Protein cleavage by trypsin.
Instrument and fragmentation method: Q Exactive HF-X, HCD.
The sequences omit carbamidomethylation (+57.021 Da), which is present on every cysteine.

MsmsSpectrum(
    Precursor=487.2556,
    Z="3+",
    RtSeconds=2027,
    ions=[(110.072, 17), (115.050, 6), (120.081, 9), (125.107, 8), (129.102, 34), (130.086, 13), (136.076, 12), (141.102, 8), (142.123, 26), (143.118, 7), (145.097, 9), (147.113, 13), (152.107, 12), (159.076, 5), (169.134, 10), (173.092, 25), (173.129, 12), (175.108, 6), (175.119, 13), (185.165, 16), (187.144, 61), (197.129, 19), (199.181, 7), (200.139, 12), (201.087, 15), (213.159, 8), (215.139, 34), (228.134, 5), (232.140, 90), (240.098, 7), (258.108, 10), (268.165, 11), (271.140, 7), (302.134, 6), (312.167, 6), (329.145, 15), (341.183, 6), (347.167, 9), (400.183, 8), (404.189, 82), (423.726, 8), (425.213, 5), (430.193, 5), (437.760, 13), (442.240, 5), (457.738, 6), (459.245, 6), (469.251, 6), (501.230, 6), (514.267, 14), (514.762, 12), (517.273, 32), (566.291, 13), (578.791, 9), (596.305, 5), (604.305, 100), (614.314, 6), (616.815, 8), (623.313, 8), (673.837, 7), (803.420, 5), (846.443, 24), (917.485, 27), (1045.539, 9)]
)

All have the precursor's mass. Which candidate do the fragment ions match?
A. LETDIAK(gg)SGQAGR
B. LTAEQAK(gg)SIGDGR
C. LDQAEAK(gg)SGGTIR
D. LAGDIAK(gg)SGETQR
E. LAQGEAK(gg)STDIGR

B. A count of matched b and y ions gives 3 for A, 15 for B, 2 for C, 2 for D and 3 for E.

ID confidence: secure
Peak annotations: 175.119 is y(1) | 232.140 is y(2) | 347.167 is y(3) | 404.189 is y(4) | 517.273 is y(5) | 604.305 is y(6) | 846.443 is y(7) | 423.726 is y(7)(2+) | 917.485 is y(8) | 459.245 is y(8)(2+) | 1045.539 is y(9) | 623.313 is y(11)(2+) | 673.837 is y(12)(2+) | 215.139 is b(2) | 614.314 is b(6) | 514.267 is y(9)-H2O(2+) | 514.762 is y(9)-NH3(2+) | 578.791 is y(10)-H2O(2+) | 197.129 is b(2)-H2O | 268.165 is b(3)-H2O | 596.305 is b(6)-H2O | 187.144 is a(2) | 145.097 is int TA-CO | 173.092 is int TA | 201.087 is int AE | 240.098 is int EQ-H2O | 258.108 is int EQ | 302.134 is int TAE | 329.145 is int AEQ | 400.183 is int AEQA | 430.193 is int TAEQ | 442.240 is int QAK(gg)